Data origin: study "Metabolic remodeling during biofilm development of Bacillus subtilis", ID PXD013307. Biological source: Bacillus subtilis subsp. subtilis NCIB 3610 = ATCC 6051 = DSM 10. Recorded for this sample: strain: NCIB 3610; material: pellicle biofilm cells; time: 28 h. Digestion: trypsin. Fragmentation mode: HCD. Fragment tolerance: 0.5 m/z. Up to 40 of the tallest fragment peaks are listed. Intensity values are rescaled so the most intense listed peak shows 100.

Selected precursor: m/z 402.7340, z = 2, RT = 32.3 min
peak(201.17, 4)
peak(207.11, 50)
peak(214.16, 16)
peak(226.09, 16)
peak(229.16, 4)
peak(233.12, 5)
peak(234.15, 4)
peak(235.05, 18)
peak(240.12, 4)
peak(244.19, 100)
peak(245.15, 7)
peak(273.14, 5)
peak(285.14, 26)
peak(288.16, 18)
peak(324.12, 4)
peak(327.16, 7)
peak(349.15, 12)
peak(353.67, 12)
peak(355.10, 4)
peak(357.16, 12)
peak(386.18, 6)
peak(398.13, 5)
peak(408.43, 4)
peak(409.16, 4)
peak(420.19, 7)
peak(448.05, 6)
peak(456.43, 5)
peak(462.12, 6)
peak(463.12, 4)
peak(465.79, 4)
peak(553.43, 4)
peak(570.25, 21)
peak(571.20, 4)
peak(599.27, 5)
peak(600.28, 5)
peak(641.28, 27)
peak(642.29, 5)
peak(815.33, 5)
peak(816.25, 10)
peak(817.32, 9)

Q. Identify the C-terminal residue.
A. Lysine (K)

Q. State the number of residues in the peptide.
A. A total of 7 residues.

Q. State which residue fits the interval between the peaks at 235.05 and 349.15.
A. A gap of 114.10 fits asparagine (N), residue mass 114.04.

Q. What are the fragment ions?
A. y2 244.19; a2 207.11; y6 or b6-NH3 641.28; y5 570.25; b2 235.05; y2-H2O 226.09; y3 357.16; b3 349.15; a4 420.19; b4 448.05; y4 456.43; y5 iso1 571.20

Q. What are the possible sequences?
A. YANVIPK (99%)

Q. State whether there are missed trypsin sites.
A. Zero.